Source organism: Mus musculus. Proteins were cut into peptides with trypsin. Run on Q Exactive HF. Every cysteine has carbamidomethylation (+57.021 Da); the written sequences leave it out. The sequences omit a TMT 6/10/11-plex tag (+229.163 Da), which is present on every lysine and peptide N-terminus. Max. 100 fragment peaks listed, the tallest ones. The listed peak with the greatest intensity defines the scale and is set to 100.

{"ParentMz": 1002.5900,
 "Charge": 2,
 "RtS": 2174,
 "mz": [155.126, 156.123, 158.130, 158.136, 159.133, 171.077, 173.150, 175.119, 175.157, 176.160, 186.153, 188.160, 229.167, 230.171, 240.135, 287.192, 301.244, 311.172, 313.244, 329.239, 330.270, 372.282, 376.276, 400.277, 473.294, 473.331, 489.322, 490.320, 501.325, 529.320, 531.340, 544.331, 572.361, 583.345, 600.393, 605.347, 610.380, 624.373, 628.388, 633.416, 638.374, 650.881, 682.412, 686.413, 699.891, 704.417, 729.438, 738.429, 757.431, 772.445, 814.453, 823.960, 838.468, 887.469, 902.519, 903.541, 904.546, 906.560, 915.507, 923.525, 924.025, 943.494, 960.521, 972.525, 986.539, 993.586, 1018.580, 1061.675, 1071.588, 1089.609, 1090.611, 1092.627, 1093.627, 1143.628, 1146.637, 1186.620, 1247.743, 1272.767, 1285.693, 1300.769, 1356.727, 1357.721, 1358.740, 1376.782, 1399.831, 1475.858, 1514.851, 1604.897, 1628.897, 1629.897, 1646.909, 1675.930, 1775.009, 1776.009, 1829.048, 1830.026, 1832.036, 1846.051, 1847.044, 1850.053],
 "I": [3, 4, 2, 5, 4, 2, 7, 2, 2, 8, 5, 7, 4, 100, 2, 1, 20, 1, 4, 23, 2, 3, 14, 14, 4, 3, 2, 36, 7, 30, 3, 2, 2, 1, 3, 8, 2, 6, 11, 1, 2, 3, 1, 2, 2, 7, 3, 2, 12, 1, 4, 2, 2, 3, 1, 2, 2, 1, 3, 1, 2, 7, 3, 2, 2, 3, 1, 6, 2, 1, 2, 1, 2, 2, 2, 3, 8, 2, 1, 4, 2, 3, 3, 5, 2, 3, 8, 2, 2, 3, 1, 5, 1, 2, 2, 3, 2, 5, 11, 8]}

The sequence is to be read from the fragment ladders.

The precursor appears at m/z 1002.5900 with charge 2+; its neutral mass is 2003.165 Da.

y ions in order from the C-terminus, measured from water plus a proton (19.018):
y1 376.276: +357.258 = K(+229.16)
y2 490.320: +114.044 = N
y3 605.347: +115.027 = D
y4 704.417: +99.070 = V
y5 1061.675: +357.258 = K(+229.16)
y? 1247.743: +186.068 = a gap that fits W, or A + D, or E + G (order open)
y? 1376.782: +129.039 = E
y? 1475.858: +99.076 = V
y? 1604.897: +129.039 = E
y? 1675.930: +71.033 = A
From the final y ion to the full peptide (MH+): 328.24 = V with the terminal +229.16

In the b series, reading runs from the N-terminus and begins at a proton (1.007):
b1 329.239: +328.232 = V with the terminal +229.16
b2 400.277: +71.038 = A
b3 529.320: +129.043 = E
b4 628.388: +99.068 = V
b5 757.431: +129.043 = E
b6 814.453: +57.022 = G
b7 943.494: +129.041 = E
b9 1399.831: +456.337 = a gap that fits K(+229.16) + V (order open)
b10 1514.851: +115.020 = D
b11 1628.897: +114.046 = N
From: last b ion; to: whole peptide (MH+ - H2O); difference: 357.27 = K(+229.16)

The matching sequence is VAEVEGEKVDNK, which has a calculated mass of 2003.151 Da.

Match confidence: 0.99
Explained peaks:
- cleaved tag, 230.171
- a1, 301.244
- b1, 329.239
- a2, 372.282
- y1, 376.276
- b2, 400.277
- y2-NH3, 473.294
- y2, 490.320
- a3, 501.325
- b3, 529.320
- internal GEK, 544.331
- internal KVD, 572.361
- a4, 600.393
- y3, 605.347
- b4-H2O, 610.380
- y7++, 624.373
- b4, 628.388
- b8++, 650.881
- y4, 704.417
- a5, 729.438
- y9++, 738.429
- b5, 757.431
- b6, 814.453
- y11++, 838.468
- a7, 915.507
- b7, 943.494
- p-H2O++, 993.586
- y5, 1061.675
- y7, 1247.743
- y8, 1376.782
- b9, 1399.831
- y9, 1475.858
- b10, 1514.851
- y10, 1604.897
- b11, 1628.897
- b11 iso1, 1629.897
- y11, 1675.930